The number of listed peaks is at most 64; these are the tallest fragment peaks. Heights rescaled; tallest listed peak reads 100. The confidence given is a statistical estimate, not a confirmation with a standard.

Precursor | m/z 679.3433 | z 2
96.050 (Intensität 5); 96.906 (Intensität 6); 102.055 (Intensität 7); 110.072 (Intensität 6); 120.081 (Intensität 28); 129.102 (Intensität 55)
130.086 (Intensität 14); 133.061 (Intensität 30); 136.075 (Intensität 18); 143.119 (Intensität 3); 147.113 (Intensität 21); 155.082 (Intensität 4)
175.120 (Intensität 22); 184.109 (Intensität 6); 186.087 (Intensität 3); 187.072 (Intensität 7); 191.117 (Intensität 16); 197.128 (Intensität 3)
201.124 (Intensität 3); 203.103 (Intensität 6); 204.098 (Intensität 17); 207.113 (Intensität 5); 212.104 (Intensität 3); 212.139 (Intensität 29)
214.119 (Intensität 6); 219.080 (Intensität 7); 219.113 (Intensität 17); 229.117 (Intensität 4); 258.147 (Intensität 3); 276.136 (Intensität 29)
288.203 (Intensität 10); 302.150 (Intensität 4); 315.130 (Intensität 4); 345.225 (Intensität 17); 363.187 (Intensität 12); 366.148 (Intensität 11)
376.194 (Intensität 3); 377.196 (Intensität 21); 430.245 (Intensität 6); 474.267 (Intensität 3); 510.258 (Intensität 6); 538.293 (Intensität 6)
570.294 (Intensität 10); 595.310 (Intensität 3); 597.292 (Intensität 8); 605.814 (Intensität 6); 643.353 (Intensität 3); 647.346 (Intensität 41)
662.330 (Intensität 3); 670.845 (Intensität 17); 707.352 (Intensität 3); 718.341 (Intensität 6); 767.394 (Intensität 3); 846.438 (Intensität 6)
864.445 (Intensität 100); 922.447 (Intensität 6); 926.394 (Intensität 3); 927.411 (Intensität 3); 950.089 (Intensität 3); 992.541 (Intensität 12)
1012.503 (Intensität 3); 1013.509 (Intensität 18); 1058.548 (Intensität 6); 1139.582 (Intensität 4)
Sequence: FAM(ox)KPGLSFSEK
How sure: 0.99
Theoretical neutral mass: 1356.6748 Da
Backbone bonds with an ion: 9 of 11
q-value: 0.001
Precursor neutral mass: 1356.672 Da
Fragment annotation: 864.445 y8 | 129.102 y1-H2O | 647.346 prec-CH4SO^2 | 120.081 Imm-F | 147.113 y1 | 219.113 b2 | 191.117 a2 | 130.086 y1-NH3 | 363.187 y3 | 992.541 y9 | 366.148 b3 | 570.294 y10^2 | 597.292 y5 | 102.055 Imm-E | 605.814 y11^2 | 538.293 y10-CH4SO^2 | 846.438 y8-H2O | 510.258 y4 | 430.245 b4-CH4SO | 302.150 b3-CH4SO | 1139.582 y10 | 767.394 y7 | 258.147 y2-H2O

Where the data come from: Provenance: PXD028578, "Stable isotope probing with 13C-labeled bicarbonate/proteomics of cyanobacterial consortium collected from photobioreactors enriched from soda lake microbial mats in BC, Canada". The sample is from Phormidium sp. OSCR. Sample conditions: material: cell pellet; treatment: 13C-bicarbonate (2% 13C); setting: stirred photobioreactor, 16:8 h light:dark. Proteolytic enzyme: trypsin. For these measurements the instrument was Q Exactive and fragmentation was done by HCD.